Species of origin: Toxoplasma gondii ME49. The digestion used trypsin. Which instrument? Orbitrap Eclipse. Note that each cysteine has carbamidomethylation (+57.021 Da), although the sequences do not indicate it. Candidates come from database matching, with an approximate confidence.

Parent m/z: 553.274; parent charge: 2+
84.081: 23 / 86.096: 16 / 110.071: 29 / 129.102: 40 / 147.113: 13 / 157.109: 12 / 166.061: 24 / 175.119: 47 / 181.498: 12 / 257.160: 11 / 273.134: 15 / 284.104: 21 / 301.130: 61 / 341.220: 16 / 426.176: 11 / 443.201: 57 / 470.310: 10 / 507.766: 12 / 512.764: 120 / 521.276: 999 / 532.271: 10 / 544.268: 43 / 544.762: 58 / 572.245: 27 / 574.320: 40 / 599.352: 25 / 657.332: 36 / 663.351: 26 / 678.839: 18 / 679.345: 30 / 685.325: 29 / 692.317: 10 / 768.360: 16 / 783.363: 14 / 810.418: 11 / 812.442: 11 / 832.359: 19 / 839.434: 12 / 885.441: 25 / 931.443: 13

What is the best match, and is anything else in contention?
1) RGNDEIM(+15.99)VR 99%

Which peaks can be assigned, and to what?
86.096 Imm-L/I; 157.109 y1-H2O; 175.119 y1; 257.160 y2-NH3; 426.176 b4-NH3; 443.201 b4; 470.310 y4-CH4SO; 521.276 precursor-CH4SO^2; 544.268 precursor-H2O^2; 544.762 precursor-NH3^2; 572.245 b5; 599.352 y5-CH4SO; 657.332 a6; 663.351 y5; 685.325 b6; 768.360 b7-CH4SO; 832.359 b7; 885.441 y8-CH4SO; 931.443 b8

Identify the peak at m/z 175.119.
m/z 175.119 corresponds to y1, i.e. the last residue (R), charge 1+.

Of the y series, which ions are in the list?
y1 and y5.

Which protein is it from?
aconitate hydratase (TGME49_226730, A0A125YJV5), residues 872 to 880.

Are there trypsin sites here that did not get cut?
The peptide has 1, after R1.